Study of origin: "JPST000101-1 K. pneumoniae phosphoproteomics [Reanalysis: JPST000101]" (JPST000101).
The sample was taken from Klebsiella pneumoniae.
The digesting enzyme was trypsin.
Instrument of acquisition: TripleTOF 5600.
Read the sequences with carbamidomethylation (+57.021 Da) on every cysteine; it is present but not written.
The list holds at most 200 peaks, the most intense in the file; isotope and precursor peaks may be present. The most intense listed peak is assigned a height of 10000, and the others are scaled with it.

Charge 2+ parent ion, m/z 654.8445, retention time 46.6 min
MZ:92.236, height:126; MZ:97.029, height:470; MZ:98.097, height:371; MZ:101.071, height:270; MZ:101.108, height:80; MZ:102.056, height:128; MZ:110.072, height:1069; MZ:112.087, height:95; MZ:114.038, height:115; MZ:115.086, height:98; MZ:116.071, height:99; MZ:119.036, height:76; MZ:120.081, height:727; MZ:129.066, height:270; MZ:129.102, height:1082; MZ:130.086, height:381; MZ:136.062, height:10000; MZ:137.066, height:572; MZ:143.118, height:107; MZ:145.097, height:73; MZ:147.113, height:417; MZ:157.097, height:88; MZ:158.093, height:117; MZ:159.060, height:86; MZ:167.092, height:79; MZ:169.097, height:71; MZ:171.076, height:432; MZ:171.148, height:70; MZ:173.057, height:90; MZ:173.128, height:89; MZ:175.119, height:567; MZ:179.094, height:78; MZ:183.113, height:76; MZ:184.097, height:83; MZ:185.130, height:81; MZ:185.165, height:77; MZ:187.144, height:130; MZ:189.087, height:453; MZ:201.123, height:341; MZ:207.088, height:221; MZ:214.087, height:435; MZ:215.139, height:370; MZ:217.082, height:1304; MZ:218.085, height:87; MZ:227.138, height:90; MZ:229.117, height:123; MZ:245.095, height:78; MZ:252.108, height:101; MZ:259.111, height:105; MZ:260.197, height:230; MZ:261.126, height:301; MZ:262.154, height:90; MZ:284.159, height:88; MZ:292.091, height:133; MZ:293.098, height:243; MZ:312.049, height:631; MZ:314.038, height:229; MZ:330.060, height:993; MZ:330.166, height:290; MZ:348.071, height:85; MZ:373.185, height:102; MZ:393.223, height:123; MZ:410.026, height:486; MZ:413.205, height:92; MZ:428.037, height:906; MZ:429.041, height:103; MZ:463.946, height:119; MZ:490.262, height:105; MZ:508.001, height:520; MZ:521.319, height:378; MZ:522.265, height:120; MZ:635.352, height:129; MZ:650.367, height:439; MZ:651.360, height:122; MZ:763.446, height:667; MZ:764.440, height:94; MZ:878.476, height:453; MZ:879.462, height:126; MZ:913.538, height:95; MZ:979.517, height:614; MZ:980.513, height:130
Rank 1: TDITDLEAFRK
Chance of being right: 99%
Lower-ranked matches: n/a
Modified residues: none; Chemical formula: C57H93N15O20; Calculated monoisotopic mass: 1307.6721 Da; Neutral mass: 1307.674 Da; Residues the ladder does not order: T1-D2, A8-R10
Peak assignments: imm(K) 101.11, imm(E) 102.06, imm(R-NH3) 112.09, imm(F) 120.08, y1-H2O 129.10, y1-NH3 130.09, y1 147.11, a2 189.09, b2 217.08, b2 iso1 218.09, b3 330.17, b4-H2O 413.21, y8^2 490.26, y4 521.32, y5 650.37, y6 763.45, y7 878.48, y8 979.52, y8 iso1 980.51